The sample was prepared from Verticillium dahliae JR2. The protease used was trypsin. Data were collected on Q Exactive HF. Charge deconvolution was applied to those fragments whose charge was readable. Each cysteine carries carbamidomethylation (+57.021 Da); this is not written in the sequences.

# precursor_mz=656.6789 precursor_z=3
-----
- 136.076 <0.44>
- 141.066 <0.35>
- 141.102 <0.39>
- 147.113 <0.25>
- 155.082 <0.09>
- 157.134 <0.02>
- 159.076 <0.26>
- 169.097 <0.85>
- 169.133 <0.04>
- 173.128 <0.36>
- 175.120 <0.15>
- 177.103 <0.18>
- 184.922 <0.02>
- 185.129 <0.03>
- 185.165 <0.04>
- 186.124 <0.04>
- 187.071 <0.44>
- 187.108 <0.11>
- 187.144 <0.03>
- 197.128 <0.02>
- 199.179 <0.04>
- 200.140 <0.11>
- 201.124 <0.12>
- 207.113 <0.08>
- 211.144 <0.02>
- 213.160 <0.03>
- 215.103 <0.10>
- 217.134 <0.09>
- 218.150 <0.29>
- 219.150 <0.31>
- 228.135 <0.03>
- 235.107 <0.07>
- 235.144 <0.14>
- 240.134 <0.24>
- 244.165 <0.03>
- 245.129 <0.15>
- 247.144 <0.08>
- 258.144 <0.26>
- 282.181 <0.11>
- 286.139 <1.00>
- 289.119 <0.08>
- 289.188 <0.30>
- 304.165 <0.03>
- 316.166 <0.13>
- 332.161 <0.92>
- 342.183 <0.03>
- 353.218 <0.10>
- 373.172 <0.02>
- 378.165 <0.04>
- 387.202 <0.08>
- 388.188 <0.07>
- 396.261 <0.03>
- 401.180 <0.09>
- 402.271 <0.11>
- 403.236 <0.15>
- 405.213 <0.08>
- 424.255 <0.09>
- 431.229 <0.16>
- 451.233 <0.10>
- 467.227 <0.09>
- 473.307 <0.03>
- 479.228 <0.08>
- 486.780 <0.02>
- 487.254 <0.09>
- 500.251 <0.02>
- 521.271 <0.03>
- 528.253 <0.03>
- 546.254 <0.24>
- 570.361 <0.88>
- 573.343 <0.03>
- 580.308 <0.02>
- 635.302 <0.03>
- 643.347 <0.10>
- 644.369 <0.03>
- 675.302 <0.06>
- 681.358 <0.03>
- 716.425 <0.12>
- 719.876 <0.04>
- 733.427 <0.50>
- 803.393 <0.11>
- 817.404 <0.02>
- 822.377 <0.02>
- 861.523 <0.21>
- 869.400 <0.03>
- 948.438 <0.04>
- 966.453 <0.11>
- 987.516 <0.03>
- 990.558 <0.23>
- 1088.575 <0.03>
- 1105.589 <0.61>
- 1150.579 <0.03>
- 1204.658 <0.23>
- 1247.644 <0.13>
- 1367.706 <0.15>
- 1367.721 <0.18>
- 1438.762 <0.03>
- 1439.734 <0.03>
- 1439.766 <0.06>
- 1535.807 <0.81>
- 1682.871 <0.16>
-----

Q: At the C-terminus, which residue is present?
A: Lysine (K)

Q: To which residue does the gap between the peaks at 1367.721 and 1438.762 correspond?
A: The two peaks differ by 71.041; this matches alanine (A), residue mass 71.037.

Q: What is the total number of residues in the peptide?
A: 18 residues in total.

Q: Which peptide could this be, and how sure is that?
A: ADVFPAYVDEKYPALAAK
Chance of being right: 0.90
Not ruled out: -

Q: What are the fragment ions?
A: 286.14 b_3 | 332.16 int(PAY) | 570.36 y_6 | 169.10 int(PA) | 1535.81 y_14 | 1105.59 y_10 | 733.43 y_7 | 187.07 b_2 | 136.08 Y immonium | 141.10 int(PA-CO) | 219.15 int(VF-CO) | 289.19 y_3 | 218.15 y_2 | 159.08 a_2 | 258.14 a_3 | 147.11 y_1 | 546.25 int(PAYVD) | 990.56 y_9 | 1204.66 y_11 | 861.52 y_8 | 1367.72 y_12 | 1682.87 y_15 | 431.23 int(PAYV) | 245.13 int(FP) | 316.17 int(FPA) | 201.12 y_2-NH3 | 282.18 int(PAL) | 200.14 y_2-H2O | 402.27 y_4 | 187.11 int(DV-CO) | 215.10 int(DV) | 353.22 int(PALA) | 217.13 int(FP-CO) | 424.26 int(PALAA) | 207.11 int(AY-CO) | 247.14 int(VF) | 479.23 int(FPAY) | 235.11 int(AY) | 675.30 int(PAYVDE) | 1439.77 y_13 isotope | 719.88 y_13^2 | 378.17 int(YVD) | 473.31 y_5 | 1438.76 y_13 | 185.13 int(AL) | 1088.58 y_10-NH3 | 373.17 int(DEK) | 157.13 int(AL-CO) | 486.78 y_9-H2O^2